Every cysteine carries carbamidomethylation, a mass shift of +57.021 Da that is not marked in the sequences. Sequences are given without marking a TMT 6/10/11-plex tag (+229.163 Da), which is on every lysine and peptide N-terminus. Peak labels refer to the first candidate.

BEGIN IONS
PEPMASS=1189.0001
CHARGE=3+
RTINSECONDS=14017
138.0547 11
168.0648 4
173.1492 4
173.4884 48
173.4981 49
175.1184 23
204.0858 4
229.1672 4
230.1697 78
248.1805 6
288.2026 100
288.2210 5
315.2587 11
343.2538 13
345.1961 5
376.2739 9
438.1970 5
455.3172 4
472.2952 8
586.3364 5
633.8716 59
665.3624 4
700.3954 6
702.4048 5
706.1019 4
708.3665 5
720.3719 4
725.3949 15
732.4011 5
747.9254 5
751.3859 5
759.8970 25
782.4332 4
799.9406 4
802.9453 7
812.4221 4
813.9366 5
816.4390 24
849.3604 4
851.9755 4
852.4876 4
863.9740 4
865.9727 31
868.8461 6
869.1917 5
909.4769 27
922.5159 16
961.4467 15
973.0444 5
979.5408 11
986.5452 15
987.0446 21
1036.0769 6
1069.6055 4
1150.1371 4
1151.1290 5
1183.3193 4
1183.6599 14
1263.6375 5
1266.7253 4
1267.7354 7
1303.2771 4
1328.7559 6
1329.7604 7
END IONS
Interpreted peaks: 288.2026 = y2, 230.1697 = intact tag, 633.8716 = y9 2+, 865.9727 = b11 2+, 909.4769 = y8, 759.8970 = b9 2+, 816.4390 = b10 2+, 175.1184 = y1, 987.0446 = b13 2+ isotope, 922.5159 = b12 2+, 986.5452 = b13 2+, 961.4467 = b6, 725.3949 = y6, 1183.6599 = parent-NH3 3+ isotope, 343.2538 = b1, 315.2587 = a1, 472.2952 = b2, 1036.0769 = b14 2+, 1328.7559 = b17 2+, 438.1970 = internal PPQD, 747.9254 = y11 2+, 751.3859 = b9-NH3 2+, 586.3364 = b3, 708.3665 = y6-NH3, 852.4876 = y13-H2O 2+, 1150.1371 = b16 2+, 812.4221 = y7, 1266.7253 = y9, 455.3172 = internal KP, 1183.3193 = parent-NH3 3+
Interpretation: IENMEDKAELVLQVIDKPSPPQDIR
Confidence in the match: almost certain, 99%
Modified residues: only the fixed ones
Precursor error: -1.6 ppm
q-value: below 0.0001
Order not fixed by the main ion series: M4-D6, K7-E9, I15-D16, P20-D23

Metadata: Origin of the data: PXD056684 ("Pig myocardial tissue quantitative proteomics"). The analysed material came from Sus scrofa domesticus. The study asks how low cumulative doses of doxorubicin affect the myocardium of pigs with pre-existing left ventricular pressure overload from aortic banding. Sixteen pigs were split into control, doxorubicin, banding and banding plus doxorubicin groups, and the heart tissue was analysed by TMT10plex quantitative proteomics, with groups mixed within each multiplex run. Recorded for this sample: strain: Large White; material: myocardial tissue. The proteins underwent trypsin digestion. Precursors were fragmented using HCD; instrument: Orbitrap Fusion.